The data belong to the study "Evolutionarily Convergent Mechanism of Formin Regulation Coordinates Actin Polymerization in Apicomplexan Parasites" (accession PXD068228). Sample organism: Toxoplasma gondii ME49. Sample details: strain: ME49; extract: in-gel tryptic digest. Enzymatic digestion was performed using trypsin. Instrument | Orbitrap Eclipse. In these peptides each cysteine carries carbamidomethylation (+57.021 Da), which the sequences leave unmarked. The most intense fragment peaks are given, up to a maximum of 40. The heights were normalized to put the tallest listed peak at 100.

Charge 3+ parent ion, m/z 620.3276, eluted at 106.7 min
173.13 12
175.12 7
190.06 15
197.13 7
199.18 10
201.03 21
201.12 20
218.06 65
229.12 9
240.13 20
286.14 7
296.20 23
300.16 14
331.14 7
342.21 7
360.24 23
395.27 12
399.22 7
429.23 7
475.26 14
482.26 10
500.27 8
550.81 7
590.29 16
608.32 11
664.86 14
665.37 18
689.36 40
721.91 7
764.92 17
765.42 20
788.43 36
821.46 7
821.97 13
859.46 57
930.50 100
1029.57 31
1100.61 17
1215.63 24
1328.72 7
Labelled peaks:
m/z 175.12: y1 +R
m/z 360.24: y3 +KG
m/z 475.26: y4 +D
m/z 590.29: y5 +D
m/z 689.36: y6 +V
m/z 788.43: y7 +V
m/z 859.46: y8 +A
m/z 930.50: y9 +A
m/z 1029.57: y10 +V
m/z 1100.61: y11 +A
m/z 550.81: y11++
m/z 1215.63: y12 +D
m/z 608.32: y12++
m/z 1328.72: y13 +L
m/z 664.86: y13++
m/z 764.92: y15++ +SL
m/z 821.46: y16++ +L
m/z 218.06: b2 +GC
m/z 331.14: b3 +L
m/z 190.06: a2
m/z 173.13: internal-LS-CO
m/z 201.12: internal-LS
m/z 229.12: internal-LD
m/z 286.14: internal-DAV
m/z 300.16: internal-LDA
m/z 399.22: internal-LDAV
m/z 429.23: internal-SLLD
m/z 665.37: y13++ 13C
m/z 765.42: y15++ 13C
m/z 821.97: y16++ 13C
Peptide: GCLSLLDAVAAVVDDKGR
Match probability: 99%
Modified residues: only the fixed ones
Error: -0.5 ppm
Bonds covered: 14 of 17
Protein: Leucine rich repeat protein (TGME49_313370, A0A125YQX7)
Location: 255-272
Neutral mass: 1857.961 Da
Order taken from the database: G1-C2, S4-L5, K16-G17